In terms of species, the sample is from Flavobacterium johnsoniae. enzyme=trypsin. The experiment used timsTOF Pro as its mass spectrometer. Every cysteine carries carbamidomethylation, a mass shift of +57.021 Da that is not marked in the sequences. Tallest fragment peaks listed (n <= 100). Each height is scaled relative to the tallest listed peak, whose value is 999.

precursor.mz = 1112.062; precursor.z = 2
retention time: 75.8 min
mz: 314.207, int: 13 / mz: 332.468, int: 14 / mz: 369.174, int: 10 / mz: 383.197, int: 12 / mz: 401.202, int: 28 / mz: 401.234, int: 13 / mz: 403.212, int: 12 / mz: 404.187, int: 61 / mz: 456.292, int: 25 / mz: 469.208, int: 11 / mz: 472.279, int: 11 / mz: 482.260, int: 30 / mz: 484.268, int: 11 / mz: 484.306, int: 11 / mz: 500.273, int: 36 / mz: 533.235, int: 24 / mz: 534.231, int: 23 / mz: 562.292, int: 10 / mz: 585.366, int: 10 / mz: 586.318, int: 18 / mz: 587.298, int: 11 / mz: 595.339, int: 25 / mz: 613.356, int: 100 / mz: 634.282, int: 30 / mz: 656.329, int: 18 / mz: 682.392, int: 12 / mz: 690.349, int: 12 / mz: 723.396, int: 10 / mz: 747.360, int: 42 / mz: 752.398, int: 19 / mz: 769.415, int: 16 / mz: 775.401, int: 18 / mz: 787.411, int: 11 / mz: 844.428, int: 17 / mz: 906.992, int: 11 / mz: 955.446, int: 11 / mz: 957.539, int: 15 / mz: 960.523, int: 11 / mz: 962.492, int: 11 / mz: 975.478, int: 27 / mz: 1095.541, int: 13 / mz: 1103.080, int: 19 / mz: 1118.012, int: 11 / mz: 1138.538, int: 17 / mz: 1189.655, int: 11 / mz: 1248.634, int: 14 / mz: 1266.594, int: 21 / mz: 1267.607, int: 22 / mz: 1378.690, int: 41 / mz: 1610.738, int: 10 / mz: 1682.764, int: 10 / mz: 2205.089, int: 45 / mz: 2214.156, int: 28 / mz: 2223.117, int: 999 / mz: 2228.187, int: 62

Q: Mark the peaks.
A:
- 404.187: y(4)
- 533.235: y(5)
- 634.282: y(6)
- 747.360: y(7)
- 975.478: y(9)
- 1138.538: y(10)
- 1266.594: y(11)
- 690.349: y(12)^2
- 1610.738: y(15)
- 962.492: y(18)^2
- 401.202: b(4)
- 500.273: b(5)
- 613.356: b(6)
- 787.411: b(8)
- 844.428: b(9)
- 957.539: b(10)
- 1248.634: b(12)
- 383.197: b(4)-H2O
- 482.260: b(5)-H2O
- 595.339: b(6)-H2O
- 769.415: b(8)-H2O
- 472.279: a(5)
- 2223.117: precursor
- 314.207: int. ITV
- 1267.607: y(11) iso1

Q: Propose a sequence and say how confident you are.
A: EGITVLSSGLQYEVLTEGN(+0.98)GR [probable]

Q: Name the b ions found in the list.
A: b4, b5, b6, b8, b9, b10 and b12.

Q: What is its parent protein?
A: Peptidyl-prolyl cis-trans isomerase (Fjoh_3911, A5FCZ3), residues 98 to 118.